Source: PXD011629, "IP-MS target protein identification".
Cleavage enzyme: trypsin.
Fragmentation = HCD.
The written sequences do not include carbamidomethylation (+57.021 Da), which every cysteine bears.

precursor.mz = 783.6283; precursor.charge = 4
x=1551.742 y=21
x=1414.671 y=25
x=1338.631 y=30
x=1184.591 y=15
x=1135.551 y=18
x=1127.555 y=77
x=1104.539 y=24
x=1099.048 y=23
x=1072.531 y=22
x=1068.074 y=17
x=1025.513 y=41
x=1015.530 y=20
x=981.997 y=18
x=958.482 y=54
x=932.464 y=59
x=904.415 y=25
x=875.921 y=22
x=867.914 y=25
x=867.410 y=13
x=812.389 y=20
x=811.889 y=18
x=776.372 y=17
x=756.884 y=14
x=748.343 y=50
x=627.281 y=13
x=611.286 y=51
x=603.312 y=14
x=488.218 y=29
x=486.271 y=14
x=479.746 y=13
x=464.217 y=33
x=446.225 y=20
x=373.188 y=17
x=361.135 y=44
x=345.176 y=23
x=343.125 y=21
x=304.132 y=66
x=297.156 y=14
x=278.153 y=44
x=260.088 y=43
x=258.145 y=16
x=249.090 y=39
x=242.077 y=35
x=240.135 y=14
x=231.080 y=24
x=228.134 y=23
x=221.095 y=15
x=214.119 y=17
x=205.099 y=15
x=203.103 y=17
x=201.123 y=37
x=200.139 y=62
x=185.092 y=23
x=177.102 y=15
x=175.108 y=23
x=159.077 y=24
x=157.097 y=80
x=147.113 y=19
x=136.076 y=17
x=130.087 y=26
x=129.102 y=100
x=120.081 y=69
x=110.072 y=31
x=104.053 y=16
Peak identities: {"147.113": "y1", "278.153": "y2", "464.217": "y4", "611.286": "y5", "748.343": "y6", "958.482": "y8", "479.746": "y8(2+)", "1072.531": "y9", "1414.671": "y12", "1551.742": "y13", "776.372": "y13(2+)", "811.889": "y14(2+)", "875.921": "y15(2+)", "932.464": "y16(2+)", "981.997": "y17(2+)", "1025.513": "y18(2+)", "1099.048": "y19(2+)", "1127.555": "y20(2+)", "157.097": "b2", "304.132": "b3", "130.087": "y1-NH3", "867.410": "y15-NH3(2+)", "240.135": "b3-CH4SO", "488.218": "b5-H2O", "129.102": "a2", "159.077": "int TG", "175.108": "int TT-CO", "177.102": "int GF-CO", "185.092": "int TT-H2O", "200.139": "int VQ-CO", "203.103": "int TT", "205.099": "int GF", "221.095": "int M(ox)T-CO", "228.134": "int VQ", "231.080": "int M(ox)T-H2O", "242.077": "int GSD-H2O", "249.090": "int M(ox)T", "260.088": "int GSD", "361.135": "int TGSD", "104.053": "M immonium", "110.072": "H immonium", "120.081": "F immonium", "812.389": "y14(2+) isotope", "867.914": "y15-NH3(2+) isotope"}
Assignment: GVM(ox)TTGSDIGFSVIQAHDVQNPLHFGEMK
Certainty: very strong, 99%
Mods: oxidation on M3
Molecular formula: C136H211N37O44S2
Theoretical neutral mass: 3130.4852 Da
Matched intensity: 80%
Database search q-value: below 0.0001
Source protein: Nuclear pore membrane glycoprotein 210 (NUP210, Q8TEM1)
Species: Homo sapiens
Precursor neutral mass: 3130.484 Da
Order not fixed by the main ion series: G1-V2, T4-I9, D18-Q20, P22-L23, G26-E27